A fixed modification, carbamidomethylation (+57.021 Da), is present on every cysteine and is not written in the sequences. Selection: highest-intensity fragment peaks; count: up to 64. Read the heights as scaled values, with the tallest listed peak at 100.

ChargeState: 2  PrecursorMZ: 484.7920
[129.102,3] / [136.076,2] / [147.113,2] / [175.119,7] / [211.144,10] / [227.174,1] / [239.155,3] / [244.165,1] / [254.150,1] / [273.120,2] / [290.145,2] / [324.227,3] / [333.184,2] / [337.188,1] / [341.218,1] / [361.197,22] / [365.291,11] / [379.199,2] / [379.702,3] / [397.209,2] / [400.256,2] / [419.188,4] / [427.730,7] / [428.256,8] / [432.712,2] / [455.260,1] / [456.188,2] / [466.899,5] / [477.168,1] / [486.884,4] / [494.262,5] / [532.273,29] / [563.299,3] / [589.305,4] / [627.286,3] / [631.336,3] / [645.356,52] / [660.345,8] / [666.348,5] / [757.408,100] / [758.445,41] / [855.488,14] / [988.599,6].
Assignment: LPLIIEDR
ID confidence: very strong, 99%
Competing matches: n/a
Formula: C44H77N11O13
Calculated monoisotopic mass: 967.5702 Da
Precursor error: -0.8 ppm
Matched intensity: 44%
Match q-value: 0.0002
Species: Chlamydomonas reinhardtii
Neutral mass: 967.569 Da
Fragment annotation: y5 645.356; y6 758.445; y4 532.273; y7 855.488; b2 211.144; y7 2+ 428.256; y1 175.119; y3 419.188; b3 324.227; y2 290.145; y2-NH3 273.120; int(LI) 227.174

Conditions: The sample comes from Chlamydomonas reinhardtii. The study examines how UV-B exposure changes the proteome of the green alga Chlamydomonas reinhardtii, with attention to photoprotection and light-harvesting complex proteins. Cells were exposed to UV-B or kept under a UV-B-blocking filter, both under dim white light, for 16 h, in three biological replicates each. Experimental condition: material: cells, membrane-enriched pellet; treatment: UV-B; time: 16 h; medium: High Salt Medium. The proteins underwent trypsin digestion. Tandem mass spectra were obtained on Q Exactive HF.